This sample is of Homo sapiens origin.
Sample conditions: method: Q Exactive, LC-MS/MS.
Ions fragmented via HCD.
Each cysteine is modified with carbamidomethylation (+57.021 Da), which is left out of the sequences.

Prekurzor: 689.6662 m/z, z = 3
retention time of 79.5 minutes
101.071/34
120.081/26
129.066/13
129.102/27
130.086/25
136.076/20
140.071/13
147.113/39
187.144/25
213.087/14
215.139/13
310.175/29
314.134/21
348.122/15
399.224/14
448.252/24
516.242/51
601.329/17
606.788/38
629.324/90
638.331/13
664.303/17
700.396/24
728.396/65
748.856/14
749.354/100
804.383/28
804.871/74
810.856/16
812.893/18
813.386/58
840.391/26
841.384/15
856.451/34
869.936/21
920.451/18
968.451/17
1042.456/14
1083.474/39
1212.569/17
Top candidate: RTEEIVQQN[Deamidated]GASDFSWAK (98%)
Modifications: deamidation on N9; Chemical formula: C89H135N25O32; Precursor mass error: +3.0 ppm; Measured neutral mass: 2065.977 Da
Identified fragments:
629.324,b5
728.396,b6
516.242,b4
147.113,y1
1083.474,y10
101.071,imm Q
856.451,b7
129.102,y1-H2O
120.081,imm F
840.391,y7
130.086,y1-NH3
700.396,a6
968.451,y9
601.329,a5
638.331,y5